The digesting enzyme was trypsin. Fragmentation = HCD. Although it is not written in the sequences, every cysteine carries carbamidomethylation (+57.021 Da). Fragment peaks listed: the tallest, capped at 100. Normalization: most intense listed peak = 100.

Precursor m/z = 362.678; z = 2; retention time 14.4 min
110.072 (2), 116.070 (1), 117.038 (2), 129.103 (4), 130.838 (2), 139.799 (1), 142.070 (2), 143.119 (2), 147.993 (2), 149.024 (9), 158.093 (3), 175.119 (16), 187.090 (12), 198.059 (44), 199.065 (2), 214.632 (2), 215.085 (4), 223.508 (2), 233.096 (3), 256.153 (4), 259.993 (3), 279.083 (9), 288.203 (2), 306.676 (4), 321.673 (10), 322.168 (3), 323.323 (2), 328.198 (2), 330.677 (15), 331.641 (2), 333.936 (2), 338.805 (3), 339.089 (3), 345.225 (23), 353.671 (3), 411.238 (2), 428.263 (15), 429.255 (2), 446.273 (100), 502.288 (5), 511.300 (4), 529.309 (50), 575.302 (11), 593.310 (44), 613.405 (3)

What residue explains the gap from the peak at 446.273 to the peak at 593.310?
Measured gap 147.037 versus residue mass 147.035: a match to methionine (M) with oxidation.

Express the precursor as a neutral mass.
First m/z − 1.00728, then × 2: 723.341 Da.

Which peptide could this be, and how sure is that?
1. MM(+15.99)TGLR | 99%

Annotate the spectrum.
[(158.093, "y1-NH3"), (175.119, "y1"), (214.632, "y4-H2O^2+"), (215.085, "b2-CH4SO"), (279.083, "b2"), (288.203, "y2"), (328.198, "y3-NH3"), (330.677, "prec-CH4SO^2+"), (345.225, "y3"), (353.671, "prec-H2O^2+"), (428.263, "y4-H2O"), (446.273, "y4"), (529.309, "y5-CH4SO"), (575.302, "y5-H2O"), (593.310, "y5")]

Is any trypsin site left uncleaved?
None.

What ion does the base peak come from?
m/z: 446.273 | Ion: y4 | Description: the last 4 residues (TGLR), charge 1+